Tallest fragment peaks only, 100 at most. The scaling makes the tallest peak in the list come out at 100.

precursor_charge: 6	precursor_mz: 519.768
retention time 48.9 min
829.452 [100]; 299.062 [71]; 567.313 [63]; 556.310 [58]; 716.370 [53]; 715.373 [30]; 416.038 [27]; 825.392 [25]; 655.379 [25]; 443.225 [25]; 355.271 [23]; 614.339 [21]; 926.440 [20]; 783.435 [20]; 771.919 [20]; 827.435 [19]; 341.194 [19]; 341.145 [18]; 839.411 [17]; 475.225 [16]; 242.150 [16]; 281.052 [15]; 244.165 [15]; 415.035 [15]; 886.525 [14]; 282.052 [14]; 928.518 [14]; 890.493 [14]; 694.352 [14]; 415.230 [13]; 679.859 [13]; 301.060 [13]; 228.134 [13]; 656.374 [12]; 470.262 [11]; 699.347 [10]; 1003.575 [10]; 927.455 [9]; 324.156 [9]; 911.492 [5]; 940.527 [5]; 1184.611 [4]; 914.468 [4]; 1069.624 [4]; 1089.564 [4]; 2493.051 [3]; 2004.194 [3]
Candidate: KENALVQMADGSQAQLAMSHLNGHKLHGK (prob. 0.90)
Modifications: none
Calculated monoisotopic mass: 3112.5659 Da
Explained intensity: 31%
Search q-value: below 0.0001
Protein: Polypyrimidine tract-binding protein 1 (Ptbp1, P17225)
Location: 398-426
Species: Mus musculus
Observed mass: 3112.564 Da
Marked peaks: {"y3+": 341.194, "y8+": 890.493, "y9+": 1003.575, "y11++": 614.339, "y12++": 679.859, "y13++": 715.373, "y14++": 771.919, "b4+": 443.225, "b5+": 556.310, "b6+": 655.379, "b7+": 783.435, "b8+": 914.468, "y15-NH3++": 827.435, "a4+": 415.230}

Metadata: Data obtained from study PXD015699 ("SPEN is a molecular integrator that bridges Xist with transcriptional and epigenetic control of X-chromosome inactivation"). The analysed material came from Mus musculus. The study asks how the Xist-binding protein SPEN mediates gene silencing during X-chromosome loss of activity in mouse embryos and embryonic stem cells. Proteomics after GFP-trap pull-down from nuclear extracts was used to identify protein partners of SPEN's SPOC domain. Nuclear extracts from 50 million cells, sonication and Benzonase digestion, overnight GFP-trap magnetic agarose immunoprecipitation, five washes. Digestion enzyme: trypsin. MS2 spectra: HCD, acquired on Q Exactive HF-X.